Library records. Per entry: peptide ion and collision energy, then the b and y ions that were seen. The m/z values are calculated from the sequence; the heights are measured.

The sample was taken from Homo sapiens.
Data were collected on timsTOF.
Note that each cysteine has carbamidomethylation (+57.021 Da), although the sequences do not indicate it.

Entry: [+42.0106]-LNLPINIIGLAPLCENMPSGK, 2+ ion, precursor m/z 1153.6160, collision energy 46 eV
* 1486.739; 524 = y14
* 1373.655; 631 = y13
* 1271.772; 508 = b12
* 1203.550; 254 = y11
* 1174.719; 729 = b11
* 1132.513; 360 = y10
* 1103.682; 426 = b10
* 990.598; 319 = b9
* 933.577; 549 = b8
* 820.493; 975 = b7
* 762.345; 336 = y7
* 707.409; 532 = b6
* 593.366; 549 = b5
* 519.260; 672 = y5
* 388.219; 532 = y4
* 383.229; 999 = b3

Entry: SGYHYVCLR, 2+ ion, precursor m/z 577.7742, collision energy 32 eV
* 1010.488; 94 = y7
* 980.429; 94 = b8
* 867.345; 161 = b7
* 847.424; 213 = y6
* 710.365; 999 = y5
* 707.315; 53 = b6
* 608.246; 181 = b5
* 547.302; 294 = y4
* 448.234; 78 = y3
* 445.183; 273 = b4
* 308.124; 110 = b3

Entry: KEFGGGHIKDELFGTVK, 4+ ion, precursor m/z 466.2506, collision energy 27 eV
* 1036.567; 234 = y9
* 908.472; 462 = y8
* 826.421; 356 = b8
* 729.391; 579 = y14 2+
* 713.337; 255 = b7
* 599.796; 441 = b11 2+
* 576.278; 510 = b6
* 551.319; 611 = y5
* 519.256; 223 = b5
* 462.235; 298 = b4
* 405.213; 298 = b3
* 404.250; 430 = y4
* 347.229; 484 = y3
* 276.163; 999 = y5 2+